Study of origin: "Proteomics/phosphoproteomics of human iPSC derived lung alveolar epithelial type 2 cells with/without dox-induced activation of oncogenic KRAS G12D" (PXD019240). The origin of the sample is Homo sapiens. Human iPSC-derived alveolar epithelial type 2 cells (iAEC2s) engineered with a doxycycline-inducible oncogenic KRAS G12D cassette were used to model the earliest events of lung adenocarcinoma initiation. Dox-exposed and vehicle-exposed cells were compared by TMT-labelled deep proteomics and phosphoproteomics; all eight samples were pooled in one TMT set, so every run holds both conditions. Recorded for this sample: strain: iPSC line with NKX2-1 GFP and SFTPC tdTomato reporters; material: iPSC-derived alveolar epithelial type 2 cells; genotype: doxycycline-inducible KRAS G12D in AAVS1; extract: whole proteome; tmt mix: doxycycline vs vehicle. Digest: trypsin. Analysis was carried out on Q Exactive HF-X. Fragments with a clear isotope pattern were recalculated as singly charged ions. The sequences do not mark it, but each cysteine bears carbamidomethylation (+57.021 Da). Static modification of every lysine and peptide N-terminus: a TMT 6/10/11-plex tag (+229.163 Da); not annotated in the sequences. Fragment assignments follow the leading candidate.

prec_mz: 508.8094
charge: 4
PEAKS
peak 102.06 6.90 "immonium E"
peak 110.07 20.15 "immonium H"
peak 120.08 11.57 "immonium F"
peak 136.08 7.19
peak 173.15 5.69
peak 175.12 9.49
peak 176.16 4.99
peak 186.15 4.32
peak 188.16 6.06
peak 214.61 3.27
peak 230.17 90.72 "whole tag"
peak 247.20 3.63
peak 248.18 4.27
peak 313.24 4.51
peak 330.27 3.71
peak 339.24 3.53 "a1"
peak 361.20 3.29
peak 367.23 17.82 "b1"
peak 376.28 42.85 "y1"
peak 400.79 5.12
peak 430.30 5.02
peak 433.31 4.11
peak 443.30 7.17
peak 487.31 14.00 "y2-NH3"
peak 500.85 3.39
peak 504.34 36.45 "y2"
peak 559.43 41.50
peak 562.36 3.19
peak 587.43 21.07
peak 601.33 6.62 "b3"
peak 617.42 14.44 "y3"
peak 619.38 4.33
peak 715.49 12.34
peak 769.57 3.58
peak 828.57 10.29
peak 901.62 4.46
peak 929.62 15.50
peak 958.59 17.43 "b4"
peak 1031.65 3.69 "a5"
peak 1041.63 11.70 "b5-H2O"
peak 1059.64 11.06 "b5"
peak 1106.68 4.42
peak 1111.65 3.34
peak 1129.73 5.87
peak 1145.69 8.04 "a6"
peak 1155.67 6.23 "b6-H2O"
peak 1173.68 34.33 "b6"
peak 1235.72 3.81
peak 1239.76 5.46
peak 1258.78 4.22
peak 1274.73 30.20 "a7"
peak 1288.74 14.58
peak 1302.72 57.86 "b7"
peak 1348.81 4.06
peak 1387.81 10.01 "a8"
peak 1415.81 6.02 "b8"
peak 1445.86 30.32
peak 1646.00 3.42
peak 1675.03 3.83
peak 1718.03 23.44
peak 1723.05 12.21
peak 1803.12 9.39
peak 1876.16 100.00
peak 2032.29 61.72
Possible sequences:
* HFSKTNELLQK, probability 0.99
Modified residues: only the fixed ones
Elemental formula: C84[13C]12H157N20[15N]3O24
Calculated mass: 2031.2085 Da
Cleavages seen: 9 of 10
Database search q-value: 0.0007
Species: Homo sapiens
Measured neutral mass: 2031.208 Da
Order not fixed by the main ion series: F2-S3